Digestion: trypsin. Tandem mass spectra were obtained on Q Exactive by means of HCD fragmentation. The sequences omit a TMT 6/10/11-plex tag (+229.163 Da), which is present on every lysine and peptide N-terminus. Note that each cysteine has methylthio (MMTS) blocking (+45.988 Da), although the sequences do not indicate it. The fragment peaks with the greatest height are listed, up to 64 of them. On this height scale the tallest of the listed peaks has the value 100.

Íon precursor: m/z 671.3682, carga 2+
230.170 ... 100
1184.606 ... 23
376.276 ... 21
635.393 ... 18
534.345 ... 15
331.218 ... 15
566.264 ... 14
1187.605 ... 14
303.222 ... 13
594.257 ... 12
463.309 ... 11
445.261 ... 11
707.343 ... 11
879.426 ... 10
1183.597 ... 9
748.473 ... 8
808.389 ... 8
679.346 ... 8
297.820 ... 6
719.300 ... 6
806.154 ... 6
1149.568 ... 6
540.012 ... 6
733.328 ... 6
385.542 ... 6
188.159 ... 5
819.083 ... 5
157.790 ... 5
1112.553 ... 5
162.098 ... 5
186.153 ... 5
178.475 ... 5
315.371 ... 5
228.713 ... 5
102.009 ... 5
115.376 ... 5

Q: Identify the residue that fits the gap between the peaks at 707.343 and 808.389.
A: That is a gap of 101.046, so it matches threonine (T) (residue mass 101.048).

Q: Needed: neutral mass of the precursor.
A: With 1.00728 as the proton mass, (m/z − 1.00728) × 2 = 1340.722 Da.

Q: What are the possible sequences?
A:
#1 TNCLTASK, very strong

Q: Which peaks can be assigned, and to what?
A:
m/z 230.170: tag ion
m/z 303.222: a1
m/z 331.218: b1
m/z 376.276: y1
m/z 445.261: b2
m/z 463.309: y2
m/z 534.345: y3
m/z 566.264: a3
m/z 594.257: b3
m/z 635.393: y4
m/z 679.346: a4
m/z 707.343: b4
m/z 748.473: y5
m/z 808.389: b5
m/z 879.426: b6